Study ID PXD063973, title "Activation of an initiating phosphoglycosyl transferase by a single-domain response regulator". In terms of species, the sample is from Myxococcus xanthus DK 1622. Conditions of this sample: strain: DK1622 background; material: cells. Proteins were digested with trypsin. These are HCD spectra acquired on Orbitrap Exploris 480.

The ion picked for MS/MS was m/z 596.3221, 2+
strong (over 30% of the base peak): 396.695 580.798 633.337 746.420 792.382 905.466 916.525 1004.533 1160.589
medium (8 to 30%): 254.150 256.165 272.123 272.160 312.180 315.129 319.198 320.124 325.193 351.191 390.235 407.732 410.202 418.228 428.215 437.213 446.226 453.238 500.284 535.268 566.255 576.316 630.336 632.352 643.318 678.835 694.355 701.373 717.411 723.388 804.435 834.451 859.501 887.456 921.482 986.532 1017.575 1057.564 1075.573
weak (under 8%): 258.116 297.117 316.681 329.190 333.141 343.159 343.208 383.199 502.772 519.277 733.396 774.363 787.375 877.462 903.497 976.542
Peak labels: 319.198 is y3, 390.235 is y4, 576.316 is y5, 633.337 is y6, 746.420 is y7, 859.501 is y8, 916.525 is y9, 1017.575 is y10, 333.141 is b4, 446.226 is b5, 500.284 is y10-H2O++, 315.129 is b4-H2O, 428.215 is b5-H2O, 418.228 is a5
Best hit: SSTGLLGWATAK
Match probability: 0.99
Modifications: none
Elemental formula: C53H86N14O17
Cleavages seen: 8 of 11
Source protein: Uncharacterized protein (MXAN_0027, Q1DGB3)
Precursor neutral mass: 1190.630 Da
Probably mixed in: SALSTVVGMATR/2 at m/z 596.82, with 272.160 is b3, 535.268 is y5, 834.451 is y8, 921.482 is y9